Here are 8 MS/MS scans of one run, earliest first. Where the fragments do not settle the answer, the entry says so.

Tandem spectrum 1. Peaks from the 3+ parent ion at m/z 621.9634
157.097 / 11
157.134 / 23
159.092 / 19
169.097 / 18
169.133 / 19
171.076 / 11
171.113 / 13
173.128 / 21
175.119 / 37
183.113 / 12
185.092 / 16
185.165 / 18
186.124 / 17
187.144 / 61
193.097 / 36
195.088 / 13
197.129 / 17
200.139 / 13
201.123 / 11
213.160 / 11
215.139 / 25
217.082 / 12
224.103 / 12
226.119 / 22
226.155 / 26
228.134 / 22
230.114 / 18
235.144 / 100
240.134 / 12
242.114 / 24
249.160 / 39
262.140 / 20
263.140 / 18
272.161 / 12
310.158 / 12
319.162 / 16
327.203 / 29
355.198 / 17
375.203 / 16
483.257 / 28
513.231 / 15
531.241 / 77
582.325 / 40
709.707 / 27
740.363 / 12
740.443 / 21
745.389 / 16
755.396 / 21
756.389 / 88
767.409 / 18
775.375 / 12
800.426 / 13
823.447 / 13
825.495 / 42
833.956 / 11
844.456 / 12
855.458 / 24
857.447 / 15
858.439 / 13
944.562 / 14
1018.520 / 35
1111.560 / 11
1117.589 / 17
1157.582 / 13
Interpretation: TDPAGYFSGFKAC[+57.0215]SVGAK at M+1
Certainty: low, 50%
Lower-ranked matches: none
Identified fragments:
157.097 / 11 unknown
157.134 / 23 unknown
159.092 / 19 unknown
169.097 / 18 unknown
169.133 / 19 unknown
171.076 / 11 unknown
171.113 / 13 unknown
173.128 / 21 unknown
175.119 / 37 unknown
183.113 / 12 unknown
185.092 / 16 unknown
185.165 / 18 unknown
186.124 / 17 unknown
187.144 / 61 unknown
193.097 / 36 unknown
195.088 / 13 unknown
197.129 / 17 unknown
200.139 / 13 y2-H2O+
201.123 / 11 y2-NH3+
213.160 / 11 unknown
215.139 / 25 unknown
217.082 / 12 b2+
224.103 / 12 unknown
226.119 / 22 unknown
226.155 / 26 unknown
228.134 / 22 unknown
230.114 / 18 unknown
235.144 / 100 unknown
240.134 / 12 unknown
242.114 / 24 unknown
249.160 / 39 unknown
262.140 / 20 unknown
263.140 / 18 unknown
272.161 / 12 unknown
310.158 / 12 unknown
319.162 / 16 unknown
327.203 / 29 unknown
355.198 / 17 unknown
375.203 / 16 unknown
483.257 / 28 unknown
513.231 / 15 unknown
531.241 / 77 unknown
582.325 / 40 unknown
709.707 / 27 unknown
740.363 / 12 unknown
740.443 / 21 unknown
745.389 / 16 unknown
755.396 / 21 unknown
756.389 / 88 unknown
767.409 / 18 unknown
775.375 / 12 y15++
800.426 / 13 unknown
823.447 / 13 unknown
825.495 / 42 unknown
833.956 / 11 unknown
844.456 / 12 unknown
855.458 / 24 unknown
857.447 / 15 unknown
858.439 / 13 unknown
944.562 / 14 unknown
1018.520 / 35 unknown
1111.560 / 11 y11+
1117.589 / 17 unknown
1157.582 / 13 unknown

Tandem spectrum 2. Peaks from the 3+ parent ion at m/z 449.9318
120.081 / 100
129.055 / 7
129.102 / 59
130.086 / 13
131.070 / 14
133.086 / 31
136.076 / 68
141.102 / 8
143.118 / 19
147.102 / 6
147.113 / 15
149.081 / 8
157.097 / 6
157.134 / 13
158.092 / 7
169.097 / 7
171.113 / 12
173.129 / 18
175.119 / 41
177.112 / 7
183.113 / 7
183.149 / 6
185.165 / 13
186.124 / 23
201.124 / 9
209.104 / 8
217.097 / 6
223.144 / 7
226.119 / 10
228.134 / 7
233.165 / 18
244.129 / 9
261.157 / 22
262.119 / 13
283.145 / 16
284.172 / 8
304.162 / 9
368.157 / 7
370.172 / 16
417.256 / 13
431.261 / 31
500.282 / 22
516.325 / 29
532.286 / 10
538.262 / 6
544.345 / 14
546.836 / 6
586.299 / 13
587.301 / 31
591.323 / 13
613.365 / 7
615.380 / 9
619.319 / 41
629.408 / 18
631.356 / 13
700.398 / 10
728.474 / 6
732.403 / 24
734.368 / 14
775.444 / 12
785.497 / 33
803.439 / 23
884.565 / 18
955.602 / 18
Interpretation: AVRYELAIGLNK at M+1
Certainty: high, 99%
Lower-ranked matches: none
Backbone bonds with an ion: 7 of 11
Identified fragments:
120.081 / 100 unknown
129.055 / 7 unknown
129.102 / 59 y1-H2O+
130.086 / 13 y1-NH3+
131.070 / 14 unknown
133.086 / 31 unknown
136.076 / 68 imm Y
141.102 / 8 unknown
143.118 / 19 a2+
147.102 / 6 unknown
147.113 / 15 y1+
149.081 / 8 unknown
157.097 / 6 unknown
157.134 / 13 unknown
158.092 / 7 unknown
169.097 / 7 unknown
171.113 / 12 b2+
173.129 / 18 unknown
175.119 / 41 unknown
177.112 / 7 unknown
183.113 / 7 unknown
183.149 / 6 unknown
185.165 / 13 unknown
186.124 / 23 unknown
201.124 / 9 unknown
209.104 / 8 unknown
217.097 / 6 unknown
223.144 / 7 unknown
226.119 / 10 unknown
228.134 / 7 unknown
233.165 / 18 unknown
244.129 / 9 y2-NH3+
261.157 / 22 y2+
262.119 / 13 unknown
283.145 / 16 unknown
284.172 / 8 unknown
304.162 / 9 unknown
368.157 / 7 unknown
370.172 / 16 unknown
417.256 / 13 unknown
431.261 / 31 y4+
500.282 / 22 unknown
516.325 / 29 unknown
532.286 / 10 unknown
538.262 / 6 unknown
544.345 / 14 y5+
546.836 / 6 unknown
586.299 / 13 unknown
587.301 / 31 unknown
591.323 / 13 a5+
613.365 / 7 unknown
615.380 / 9 y6+
619.319 / 41 b5+
629.408 / 18 unknown
631.356 / 13 unknown
700.398 / 10 unknown
728.474 / 6 unknown
732.403 / 24 b6+
734.368 / 14 unknown
775.444 / 12 a7+
785.497 / 33 unknown
803.439 / 23 b7+
884.565 / 18 unknown
955.602 / 18 unknown

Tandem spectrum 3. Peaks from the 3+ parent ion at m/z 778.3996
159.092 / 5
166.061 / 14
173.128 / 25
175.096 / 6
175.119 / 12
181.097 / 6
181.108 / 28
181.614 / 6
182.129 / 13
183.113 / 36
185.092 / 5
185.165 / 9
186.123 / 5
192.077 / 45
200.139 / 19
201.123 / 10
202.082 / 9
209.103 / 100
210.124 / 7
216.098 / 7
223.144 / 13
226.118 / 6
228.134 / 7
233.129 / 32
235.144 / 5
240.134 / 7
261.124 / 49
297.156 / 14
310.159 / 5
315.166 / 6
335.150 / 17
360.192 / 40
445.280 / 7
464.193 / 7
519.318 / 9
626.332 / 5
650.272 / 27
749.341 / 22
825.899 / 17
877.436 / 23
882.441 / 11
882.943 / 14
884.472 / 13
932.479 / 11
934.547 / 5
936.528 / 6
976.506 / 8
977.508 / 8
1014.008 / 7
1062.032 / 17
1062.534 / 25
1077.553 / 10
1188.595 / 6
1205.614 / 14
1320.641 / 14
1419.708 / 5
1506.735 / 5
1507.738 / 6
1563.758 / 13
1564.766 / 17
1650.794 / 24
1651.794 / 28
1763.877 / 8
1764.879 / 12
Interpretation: AHPYVISGSVDQTVKVWEC[+57.0215]R at M+2
Certainty: fairly high, 90%
Lower-ranked matches: none
Backbone bonds with an ion: 16 of 19
Identified fragments:
159.092 / 5 imm W
166.061 / 14 unknown
173.128 / 25 IS-CO internal
175.096 / 6 unknown
175.119 / 12 y1+
181.097 / 6 unknown
181.108 / 28 a2+
181.614 / 6 unknown
182.129 / 13 unknown
183.113 / 36 IS-H2O internal
185.092 / 5 unknown
185.165 / 9 unknown
186.123 / 5 unknown
192.077 / 45 unknown
200.139 / 19 unknown
201.123 / 10 IS internal
202.082 / 9 unknown
209.103 / 100 b2+
210.124 / 7 unknown
216.098 / 7 unknown
223.144 / 13 unknown
226.118 / 6 unknown
228.134 / 7 unknown
233.129 / 32 PY-CO internal
235.144 / 5 unknown
240.134 / 7 unknown
261.124 / 49 PY internal
297.156 / 14 unknown
310.159 / 5 unknown
315.166 / 6 unknown
335.150 / 17 y2+
360.192 / 40 PYV internal
445.280 / 7 unknown
464.193 / 7 y3+
519.318 / 9 unknown
626.332 / 5 unknown
650.272 / 27 y4+
749.341 / 22 y5+
825.899 / 17 y14++
877.436 / 23 y6+
882.441 / 11 y15++
882.943 / 14 y15++ iso1
884.472 / 13 unknown
932.479 / 11 unknown
934.547 / 5 unknown
936.528 / 6 unknown
976.506 / 8 y7+
977.508 / 8 y7+ iso1
1014.008 / 7 unknown
1062.032 / 17 y18++
1062.534 / 25 y18++ iso1
1077.553 / 10 y8+
1188.595 / 6 y9-NH3+
1205.614 / 14 y9+
1320.641 / 14 y10+
1419.708 / 5 y11+
1506.735 / 5 y12+
1507.738 / 6 y12+ iso1
1563.758 / 13 y13+
1564.766 / 17 y13+ iso1
1650.794 / 24 y14+
1651.794 / 28 y14+ iso1
1763.877 / 8 y15+
1764.879 / 12 y15+ iso1

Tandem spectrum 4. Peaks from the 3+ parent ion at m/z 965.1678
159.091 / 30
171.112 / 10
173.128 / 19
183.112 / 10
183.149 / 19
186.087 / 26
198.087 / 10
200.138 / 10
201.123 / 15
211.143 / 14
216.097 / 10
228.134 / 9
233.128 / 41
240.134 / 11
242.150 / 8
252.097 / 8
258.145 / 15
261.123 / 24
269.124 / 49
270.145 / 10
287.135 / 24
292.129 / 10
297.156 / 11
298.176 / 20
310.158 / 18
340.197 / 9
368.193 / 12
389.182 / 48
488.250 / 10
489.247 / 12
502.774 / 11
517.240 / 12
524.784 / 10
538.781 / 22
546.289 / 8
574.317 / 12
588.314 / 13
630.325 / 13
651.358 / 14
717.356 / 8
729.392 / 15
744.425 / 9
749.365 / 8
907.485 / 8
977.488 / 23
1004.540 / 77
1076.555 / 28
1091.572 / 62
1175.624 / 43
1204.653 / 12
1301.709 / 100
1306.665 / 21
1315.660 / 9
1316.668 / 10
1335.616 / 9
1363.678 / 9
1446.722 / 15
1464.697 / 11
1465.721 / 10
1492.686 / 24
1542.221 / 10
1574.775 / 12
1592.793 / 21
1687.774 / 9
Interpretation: IDSK[+226.0776]LGHVVMGTQPLSPYQQLVEK
Certainty: very low, 35%
Lower-ranked matches: none
Identified fragments:
159.091 / 30 unknown
171.112 / 10 LG internal
173.128 / 19 unknown
183.112 / 10 unknown
183.149 / 19 PL-CO internal
186.087 / 26 unknown
198.087 / 10 unknown
200.138 / 10 unknown
201.123 / 15 a2+
211.143 / 14 PL internal
216.097 / 10 unknown
228.134 / 9 unknown
233.128 / 41 PY-CO internal
240.134 / 11 unknown
242.150 / 8 QL internal
252.097 / 8 unknown
258.145 / 15 y2-H2O+
261.123 / 24 PY internal
269.124 / 49 GTQ-H2O internal
270.145 / 10 unknown
287.135 / 24 GTQ internal
292.129 / 10 YQ internal
297.156 / 11 unknown
298.176 / 20 PLS internal
310.158 / 18 unknown
340.197 / 9 unknown
368.193 / 12 unknown
389.182 / 48 PYQ internal
488.250 / 10 unknown
489.247 / 12 b7++
502.774 / 11 y8++
517.240 / 12 PYQQ internal
524.784 / 10 unknown
538.781 / 22 b8++
546.289 / 8 y9++
574.317 / 12 unknown
588.314 / 13 b9++
630.325 / 13 PYQQL internal
651.358 / 14 y11++
717.356 / 8 unknown
729.392 / 15 PYQQLV internal
744.425 / 9 y6+
749.365 / 8 unknown
907.485 / 8 y7+
977.488 / 23 b7+
1004.540 / 77 y8+
1076.555 / 28 b8+
1091.572 / 62 y9+
1175.624 / 43 b9+
1204.653 / 12 y10+
1301.709 / 100 y11+
1306.665 / 21 b10+
1315.660 / 9 unknown
1316.668 / 10 unknown
1335.616 / 9 unknown
1363.678 / 9 b11+
1446.722 / 15 b12-H2O+
1464.697 / 11 unknown
1465.721 / 10 unknown
1492.686 / 24 unknown
1542.221 / 10 unknown
1574.775 / 12 b13-H2O+
1592.793 / 21 b13+
1687.774 / 9 unknown

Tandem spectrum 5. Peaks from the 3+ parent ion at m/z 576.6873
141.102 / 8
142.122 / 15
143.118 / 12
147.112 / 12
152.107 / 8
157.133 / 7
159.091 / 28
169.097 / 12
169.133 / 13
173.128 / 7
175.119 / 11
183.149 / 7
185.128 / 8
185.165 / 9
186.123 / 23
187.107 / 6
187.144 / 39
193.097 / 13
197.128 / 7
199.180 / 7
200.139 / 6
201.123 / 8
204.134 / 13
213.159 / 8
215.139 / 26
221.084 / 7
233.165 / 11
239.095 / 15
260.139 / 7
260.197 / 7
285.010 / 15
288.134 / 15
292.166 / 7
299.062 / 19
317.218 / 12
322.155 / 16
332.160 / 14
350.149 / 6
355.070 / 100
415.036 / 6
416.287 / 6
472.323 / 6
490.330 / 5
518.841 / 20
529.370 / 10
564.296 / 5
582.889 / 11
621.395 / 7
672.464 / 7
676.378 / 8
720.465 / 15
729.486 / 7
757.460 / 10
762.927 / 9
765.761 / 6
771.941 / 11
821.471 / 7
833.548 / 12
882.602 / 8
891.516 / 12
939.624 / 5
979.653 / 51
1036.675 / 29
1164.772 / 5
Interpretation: none found

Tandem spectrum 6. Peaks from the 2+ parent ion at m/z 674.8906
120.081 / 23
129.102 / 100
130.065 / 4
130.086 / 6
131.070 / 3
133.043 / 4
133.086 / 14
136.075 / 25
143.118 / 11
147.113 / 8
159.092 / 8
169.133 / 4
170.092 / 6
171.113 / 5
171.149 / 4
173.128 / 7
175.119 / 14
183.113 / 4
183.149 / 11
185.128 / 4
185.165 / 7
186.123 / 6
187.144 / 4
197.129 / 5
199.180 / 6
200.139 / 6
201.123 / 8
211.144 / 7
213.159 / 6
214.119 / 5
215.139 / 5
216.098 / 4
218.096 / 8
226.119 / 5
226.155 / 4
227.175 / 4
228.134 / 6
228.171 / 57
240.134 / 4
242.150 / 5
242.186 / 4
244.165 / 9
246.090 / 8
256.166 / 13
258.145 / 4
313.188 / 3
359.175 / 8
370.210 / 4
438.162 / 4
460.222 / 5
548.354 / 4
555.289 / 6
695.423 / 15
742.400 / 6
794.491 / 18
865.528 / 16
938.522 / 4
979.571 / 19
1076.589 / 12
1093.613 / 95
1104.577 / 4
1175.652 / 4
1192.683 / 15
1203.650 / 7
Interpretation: [+57.0215]-VVNNAVFFLIR
Certainty: medium, 75%
Lower-ranked matches: none
Identified fragments:
120.081 / 23 imm F
129.102 / 100 a1+
130.065 / 4 unknown
130.086 / 6 unknown
131.070 / 3 unknown
133.043 / 4 unknown
133.086 / 14 unknown
136.075 / 25 unknown
143.118 / 11 AV-CO internal
147.113 / 8 unknown
159.092 / 8 unknown
169.133 / 4 unknown
170.092 / 6 unknown
171.113 / 5 AV internal
171.149 / 4 unknown
173.128 / 7 unknown
175.119 / 14 y1+
183.113 / 4 unknown
183.149 / 11 unknown
185.128 / 4 unknown
185.165 / 7 unknown
186.123 / 6 VN-CO internal
187.144 / 4 unknown
197.129 / 5 unknown
199.180 / 6 LI-CO internal
200.139 / 6 unknown
201.123 / 8 unknown
211.144 / 7 unknown
213.159 / 6 unknown
214.119 / 5 VN internal
215.139 / 5 unknown
216.098 / 4 unknown
218.096 / 8 unknown
226.119 / 5 unknown
226.155 / 4 unknown
227.175 / 4 LI internal
228.134 / 6 unknown
228.171 / 57 a2+
240.134 / 4 unknown
242.150 / 5 unknown
242.186 / 4 unknown
244.165 / 9 unknown
246.090 / 8 unknown
256.166 / 13 b2+
258.145 / 4 unknown
313.188 / 3 unknown
359.175 / 8 unknown
370.210 / 4 b3+
438.162 / 4 unknown
460.222 / 5 unknown
548.354 / 4 y4+
555.289 / 6 b5+
695.423 / 15 y5+
742.400 / 6 unknown
794.491 / 18 y6+
865.528 / 16 y7+
938.522 / 4 unknown
979.571 / 19 y8+
1076.589 / 12 y9-NH3+
1093.613 / 95 y9+
1104.577 / 4 unknown
1175.652 / 4 y10-NH3+
1192.683 / 15 y10+
1203.650 / 7 unknown

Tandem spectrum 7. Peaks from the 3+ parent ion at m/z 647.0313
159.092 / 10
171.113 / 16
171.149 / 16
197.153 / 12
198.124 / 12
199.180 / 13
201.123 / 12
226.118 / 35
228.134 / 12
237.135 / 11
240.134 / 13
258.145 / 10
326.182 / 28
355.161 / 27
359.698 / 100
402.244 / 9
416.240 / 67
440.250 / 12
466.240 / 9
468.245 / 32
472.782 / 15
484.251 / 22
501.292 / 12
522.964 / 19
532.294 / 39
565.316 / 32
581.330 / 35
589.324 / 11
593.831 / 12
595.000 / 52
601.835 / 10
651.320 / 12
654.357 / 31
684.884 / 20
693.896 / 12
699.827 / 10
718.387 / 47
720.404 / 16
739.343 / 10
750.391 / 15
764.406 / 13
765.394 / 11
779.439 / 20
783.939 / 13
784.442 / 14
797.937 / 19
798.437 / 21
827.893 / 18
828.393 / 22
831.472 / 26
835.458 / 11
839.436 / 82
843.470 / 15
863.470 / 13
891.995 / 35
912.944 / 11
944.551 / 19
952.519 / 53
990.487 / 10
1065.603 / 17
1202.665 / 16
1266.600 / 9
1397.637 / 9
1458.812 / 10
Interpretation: GVPQEIIHLIGQGISAHVA
Certainty: high, 99%
Lower-ranked matches: none
Precursor mass error: +1.7 ppm; Backbone bonds with an ion: 10 of 18
Identified fragments:
159.092 / 10 unknown
171.113 / 16 y2-H2O+
171.149 / 16 unknown
197.153 / 12 unknown
198.124 / 12 unknown
199.180 / 13 unknown
201.123 / 12 unknown
226.118 / 35 unknown
228.134 / 12 unknown
237.135 / 11 unknown
240.134 / 13 GIS-H2O internal
258.145 / 10 GIS internal
326.182 / 28 y3+
355.161 / 27 PQE internal
359.698 / 100 unknown
402.244 / 9 unknown
416.240 / 67 unknown
440.250 / 12 unknown
466.240 / 9 y5-H2O+
468.245 / 32 y10-NH3++
472.782 / 15 unknown
484.251 / 22 y5+
501.292 / 12 unknown
522.964 / 19 unknown
532.294 / 39 unknown
565.316 / 32 unknown
581.330 / 35 PQEII internal
589.324 / 11 unknown
593.831 / 12 unknown
595.000 / 52 y17+++
601.835 / 10 y12++
651.320 / 12 unknown
654.357 / 31 y7+
684.884 / 20 unknown
693.896 / 12 unknown
699.827 / 10 unknown
718.387 / 47 PQEIIH internal
720.404 / 16 unknown
739.343 / 10 unknown
750.391 / 15 unknown
764.406 / 13 y8-H2O+
765.394 / 11 y8-NH3+
779.439 / 20 y15++
783.939 / 13 unknown
784.442 / 14 unknown
797.937 / 19 unknown
798.437 / 21 unknown
827.893 / 18 unknown
828.393 / 22 unknown
831.472 / 26 unknown
835.458 / 11 unknown
839.436 / 82 y9+
843.470 / 15 y16++
863.470 / 13 unknown
891.995 / 35 y17++
912.944 / 11 unknown
944.551 / 19 unknown
952.519 / 53 y10+
990.487 / 10 unknown
1065.603 / 17 y11+
1202.665 / 16 y12+
1266.600 / 9 unknown
1397.637 / 9 unknown
1458.812 / 10 unknown

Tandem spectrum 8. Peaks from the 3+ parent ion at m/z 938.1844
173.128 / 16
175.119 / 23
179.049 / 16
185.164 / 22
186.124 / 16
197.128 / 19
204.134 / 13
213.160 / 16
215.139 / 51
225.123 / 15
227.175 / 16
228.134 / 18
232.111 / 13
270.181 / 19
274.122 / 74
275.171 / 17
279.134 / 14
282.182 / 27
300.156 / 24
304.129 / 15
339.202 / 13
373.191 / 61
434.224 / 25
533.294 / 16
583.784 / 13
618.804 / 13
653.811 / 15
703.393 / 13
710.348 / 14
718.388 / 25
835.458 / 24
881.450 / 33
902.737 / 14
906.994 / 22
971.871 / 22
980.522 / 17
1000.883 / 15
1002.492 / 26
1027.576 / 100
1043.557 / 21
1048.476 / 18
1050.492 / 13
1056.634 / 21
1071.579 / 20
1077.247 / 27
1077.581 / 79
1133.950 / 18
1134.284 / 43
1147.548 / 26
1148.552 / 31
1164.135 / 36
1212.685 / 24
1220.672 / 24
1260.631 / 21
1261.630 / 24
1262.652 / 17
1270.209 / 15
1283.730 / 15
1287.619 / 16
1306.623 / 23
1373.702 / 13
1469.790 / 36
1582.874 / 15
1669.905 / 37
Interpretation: LC[+57.0215]VLGLC[+57.0215]TLISLGEAK[+57.0215]PQVLSEVAGK
Certainty: low, 40%
Lower-ranked matches: none
Identified fragments:
173.128 / 16 unknown
175.119 / 23 unknown
179.049 / 16 unknown
185.164 / 22 unknown
186.124 / 16 y2-H2O+
197.128 / 19 unknown
204.134 / 13 y2+
213.160 / 16 unknown
215.139 / 51 unknown
225.123 / 15 unknown
227.175 / 16 unknown
228.134 / 18 VAG internal
232.111 / 13 unknown
270.181 / 19 VLG internal
274.122 / 74 b2+
275.171 / 17 y3+
279.134 / 14 unknown
282.182 / 27 unknown
300.156 / 24 LGE internal
304.129 / 15 unknown
339.202 / 13 unknown
373.191 / 61 b3+
434.224 / 25 unknown
533.294 / 16 unknown
583.784 / 13 unknown
618.804 / 13 unknown
653.811 / 15 unknown
703.393 / 13 y7+
710.348 / 14 unknown
718.388 / 25 unknown
835.458 / 24 y16++
881.450 / 33 unknown
902.737 / 14 unknown
906.994 / 22 unknown
971.871 / 22 unknown
980.522 / 17 unknown
1000.883 / 15 unknown
1002.492 / 26 unknown
1027.576 / 100 y10+
1043.557 / 21 unknown
1048.476 / 18 unknown
1050.492 / 13 unknown
1056.634 / 21 unknown
1071.579 / 20 unknown
1077.247 / 27 unknown
1077.581 / 79 unknown
1133.950 / 18 unknown
1134.284 / 43 unknown
1147.548 / 26 unknown
1148.552 / 31 unknown
1164.135 / 36 y22++
1212.685 / 24 y11+
1220.672 / 24 y23++
1260.631 / 21 unknown
1261.630 / 24 unknown
1262.652 / 17 unknown
1270.209 / 15 y24++
1283.730 / 15 y12+
1287.619 / 16 unknown
1306.623 / 23 unknown
1373.702 / 13 unknown
1469.790 / 36 y14+
1582.874 / 15 y15+
1669.905 / 37 y16+

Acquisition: Sample origin: Drosophila melanogaster. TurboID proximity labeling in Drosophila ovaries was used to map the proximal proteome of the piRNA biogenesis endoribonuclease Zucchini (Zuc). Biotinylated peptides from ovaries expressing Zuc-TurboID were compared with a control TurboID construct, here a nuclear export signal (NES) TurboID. Sample details: material: ovary; genotype: transgenic Zucchini-TurboID; treatment: bait: Zucchini-TurboID; extract: streptavidin-enriched biotinylated peptides. Cleaved with trypsin. The instrument in this experiment was Orbitrap Eclipse; ions were fragmented by HCD.